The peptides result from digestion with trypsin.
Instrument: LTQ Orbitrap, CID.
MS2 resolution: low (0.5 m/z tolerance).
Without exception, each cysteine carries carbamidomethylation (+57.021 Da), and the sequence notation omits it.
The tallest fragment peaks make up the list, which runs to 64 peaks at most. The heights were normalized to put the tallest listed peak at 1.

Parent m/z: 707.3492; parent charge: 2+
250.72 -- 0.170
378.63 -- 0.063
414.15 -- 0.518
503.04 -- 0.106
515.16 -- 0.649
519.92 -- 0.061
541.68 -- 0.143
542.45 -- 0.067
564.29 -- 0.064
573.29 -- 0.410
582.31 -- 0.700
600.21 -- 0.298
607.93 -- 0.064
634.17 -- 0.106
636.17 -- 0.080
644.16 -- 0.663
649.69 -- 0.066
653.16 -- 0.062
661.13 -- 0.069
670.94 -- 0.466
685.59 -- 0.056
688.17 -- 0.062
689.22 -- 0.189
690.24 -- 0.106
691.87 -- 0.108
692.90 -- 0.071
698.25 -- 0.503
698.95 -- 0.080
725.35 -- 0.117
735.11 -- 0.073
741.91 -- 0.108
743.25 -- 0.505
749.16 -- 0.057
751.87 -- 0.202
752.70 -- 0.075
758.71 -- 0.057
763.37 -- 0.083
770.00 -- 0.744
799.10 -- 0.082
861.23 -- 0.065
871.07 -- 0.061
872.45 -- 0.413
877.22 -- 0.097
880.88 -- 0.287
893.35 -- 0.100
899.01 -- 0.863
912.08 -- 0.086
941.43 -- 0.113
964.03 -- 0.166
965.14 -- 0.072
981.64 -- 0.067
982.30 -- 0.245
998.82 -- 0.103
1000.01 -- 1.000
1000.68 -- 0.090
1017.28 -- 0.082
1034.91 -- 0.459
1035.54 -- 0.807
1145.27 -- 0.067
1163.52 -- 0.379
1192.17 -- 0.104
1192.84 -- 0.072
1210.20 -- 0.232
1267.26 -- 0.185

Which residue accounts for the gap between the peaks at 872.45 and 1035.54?
The two peaks differ by 163.09; this matches tyrosine (Y), residue mass 163.06.

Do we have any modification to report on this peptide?
No.

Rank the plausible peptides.
SYQYEVETPLGK
Confidence in the match: very strong, 99%
Alternatives: n/a

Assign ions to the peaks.
b2 250.72, y4 414.15, y5 515.16, y10++ 582.31, y6 644.16, b5-H2O 653.16, b5 670.94, precursor-H2O++ 698.25, y7 743.25, b6 770.00, a7 871.07, y8 872.45, b7 899.01, b8-H2O 982.30, b8 1000.01, y9-H2O 1017.28, y9 1035.54, y10-H2O 1145.27, y10 1163.52, b10-H2O 1192.17, b10 1210.20, b11 1267.26

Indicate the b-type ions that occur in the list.
b2, b5, b6, b7, b8, b10 and b11.

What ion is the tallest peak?
m/z 1000.01 is identified as b8, representing the first 8 residues (SYQYEVET), charge 1+.

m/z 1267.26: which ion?
m/z 1267.26 is identified as b11, representing the first 11 residues (SYQYEVETPLG), charge 1+.

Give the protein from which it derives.
Putative spermidine/putrescine transport system ATP-binding protein (C8U37_11316, A0A2T5IIE2), residues 305 to 316.